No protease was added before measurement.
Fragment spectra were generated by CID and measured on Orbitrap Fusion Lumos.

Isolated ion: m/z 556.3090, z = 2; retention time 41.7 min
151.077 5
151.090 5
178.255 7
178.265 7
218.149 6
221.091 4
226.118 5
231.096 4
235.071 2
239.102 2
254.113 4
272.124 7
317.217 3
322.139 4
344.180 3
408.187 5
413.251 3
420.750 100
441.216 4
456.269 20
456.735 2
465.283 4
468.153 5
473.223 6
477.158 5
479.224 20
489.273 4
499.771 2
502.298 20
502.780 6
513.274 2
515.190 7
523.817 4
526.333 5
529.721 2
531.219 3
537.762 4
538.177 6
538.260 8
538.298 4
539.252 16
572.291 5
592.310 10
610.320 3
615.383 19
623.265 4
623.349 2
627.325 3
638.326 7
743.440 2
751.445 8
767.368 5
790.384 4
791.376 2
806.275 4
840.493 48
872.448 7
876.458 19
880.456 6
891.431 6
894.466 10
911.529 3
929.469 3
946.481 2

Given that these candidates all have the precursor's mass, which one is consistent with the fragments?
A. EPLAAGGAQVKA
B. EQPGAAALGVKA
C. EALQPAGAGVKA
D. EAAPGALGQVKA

Answer: D
Compare the matched b and y ions: 3 for A, 3 for B, 7 for C and 12 for D.

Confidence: 0.99
Ion assignments: 218.149 y2, 226.118 int. APG, 254.113 b3-H2O, 272.124 b3, 317.217 y3, 408.187 b5-H2O, 413.251 int. GQVK, 420.750 y9^2, 456.269 y10^2, 479.224 b6-H2O, 502.298 y5, 502.780 b11-H2O^2, 592.310 b7-H2O, 610.320 b7, 615.383 y6, 743.440 y8, 840.493 y9, 876.458 b10-H2O, 894.466 b10, 911.529 y10